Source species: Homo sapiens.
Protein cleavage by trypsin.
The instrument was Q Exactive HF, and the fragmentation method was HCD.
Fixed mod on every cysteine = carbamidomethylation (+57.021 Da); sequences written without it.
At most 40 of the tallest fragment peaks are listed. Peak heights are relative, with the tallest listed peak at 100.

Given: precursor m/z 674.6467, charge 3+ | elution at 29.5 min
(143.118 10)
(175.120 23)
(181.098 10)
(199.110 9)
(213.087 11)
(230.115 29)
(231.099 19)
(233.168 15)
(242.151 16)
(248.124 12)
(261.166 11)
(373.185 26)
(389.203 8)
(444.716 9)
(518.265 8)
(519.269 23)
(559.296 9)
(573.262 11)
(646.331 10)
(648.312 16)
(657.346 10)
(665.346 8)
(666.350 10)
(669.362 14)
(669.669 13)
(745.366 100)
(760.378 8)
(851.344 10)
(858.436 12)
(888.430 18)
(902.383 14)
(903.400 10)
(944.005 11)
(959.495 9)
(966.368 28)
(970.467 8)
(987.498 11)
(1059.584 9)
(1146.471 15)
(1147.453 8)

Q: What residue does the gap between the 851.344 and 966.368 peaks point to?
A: The match is aspartate (D): gap 115.024, residue mass 115.027.

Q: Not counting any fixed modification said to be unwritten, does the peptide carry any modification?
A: Yes, it has oxidation on M5.

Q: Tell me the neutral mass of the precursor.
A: The calculation (m/z − 1.00728) × 3 returns 2020.918 Da.

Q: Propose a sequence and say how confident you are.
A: DRGPM[Oxidation]YDDPTLPEGWTR - 0.99

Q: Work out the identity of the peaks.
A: 175.120 y1 +R | 519.269 y4 +GWT | 648.312 y5 +E | 745.366 y6 +P | 373.185 y6(2+) | 858.436 y7 +L | 959.495 y8 +T | 851.344 b7 | 966.368 b8 +D | 1146.471 b10-H2O | 1147.453 b10-NH3 | 181.098 internal-PT-H2O | 199.110 internal-PT | 213.087 internal-DP

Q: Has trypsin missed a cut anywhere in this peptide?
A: Yes: after R2 (1 in all).